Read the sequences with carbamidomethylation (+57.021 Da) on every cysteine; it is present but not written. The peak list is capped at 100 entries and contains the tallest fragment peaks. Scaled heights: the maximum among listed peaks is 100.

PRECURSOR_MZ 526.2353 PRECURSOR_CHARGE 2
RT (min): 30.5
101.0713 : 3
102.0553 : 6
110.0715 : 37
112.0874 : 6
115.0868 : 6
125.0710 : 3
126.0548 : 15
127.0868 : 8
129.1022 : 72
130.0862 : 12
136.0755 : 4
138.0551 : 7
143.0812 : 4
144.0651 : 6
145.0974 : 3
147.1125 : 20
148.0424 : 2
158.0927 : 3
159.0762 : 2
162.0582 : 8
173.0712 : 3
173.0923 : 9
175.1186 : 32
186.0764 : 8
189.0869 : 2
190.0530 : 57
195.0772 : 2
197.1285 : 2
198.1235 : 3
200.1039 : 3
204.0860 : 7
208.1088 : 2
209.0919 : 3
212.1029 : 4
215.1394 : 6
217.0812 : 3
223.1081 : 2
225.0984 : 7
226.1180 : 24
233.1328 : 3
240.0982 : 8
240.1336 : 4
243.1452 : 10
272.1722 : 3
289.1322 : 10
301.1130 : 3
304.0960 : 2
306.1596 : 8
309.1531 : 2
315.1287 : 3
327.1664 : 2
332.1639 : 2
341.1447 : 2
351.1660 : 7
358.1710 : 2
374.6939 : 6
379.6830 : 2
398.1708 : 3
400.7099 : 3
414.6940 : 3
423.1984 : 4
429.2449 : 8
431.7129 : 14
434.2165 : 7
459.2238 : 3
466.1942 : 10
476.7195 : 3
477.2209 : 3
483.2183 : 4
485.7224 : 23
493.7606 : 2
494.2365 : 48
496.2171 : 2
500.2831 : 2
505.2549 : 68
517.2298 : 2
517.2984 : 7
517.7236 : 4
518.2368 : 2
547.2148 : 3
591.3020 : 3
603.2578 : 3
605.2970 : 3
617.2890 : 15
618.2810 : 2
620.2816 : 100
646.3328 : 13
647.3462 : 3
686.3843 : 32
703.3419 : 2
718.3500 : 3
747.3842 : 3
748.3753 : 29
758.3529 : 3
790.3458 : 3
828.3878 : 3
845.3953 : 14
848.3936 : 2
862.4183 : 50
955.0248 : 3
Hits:
1. (ac)-M(ox)NKDAQMR (prob. 99%)
PTMs: acetylation on the N-terminus and oxidation on M1
Formula: C40H70N14O15S2
Precursor error: -2.5 ppm
Cleavages seen: 7 of 7
Protein match: Transcription and mRNA export factor ENY2 (ENY2, Q9NPA8)
Protein's organism: Homo sapiens
Neutral mass: 1050.456 Da
Residues the ladder does not order: none
Annotation:
immonium Q	101.0713
immonium R-NH3	112.0874
y1-NH3+	158.0927
a1+	162.0582
y1+	175.1186
b1+	190.0530
int. AQ	200.1039
b2-CH4SO+	240.0982
int. NK	243.1452
y2-NH3+	289.1322
b2+	304.0960
y2+	306.1596
int. DAQ	315.1287
int. NKD	358.1710
y6++	374.6939
y7-NH3++	423.1984
y7++	431.7129
y3+	434.2165
b4-CH4SO+	483.2183
p-CH4SO++	494.2365
y4+	505.2549
p-H2O++	517.2298
p-NH3++	517.7236
b4+	547.2148
y5-NH3+	603.2578
y5+	620.2816
y6+	748.3753
y7-NH3+	845.3953
y7+	862.4183

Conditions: The material is from Homo sapiens. Experimental condition: material: cell line; strain: PEO4. The enzyme used for digestion was trypsin. The fragmentation method was HCD.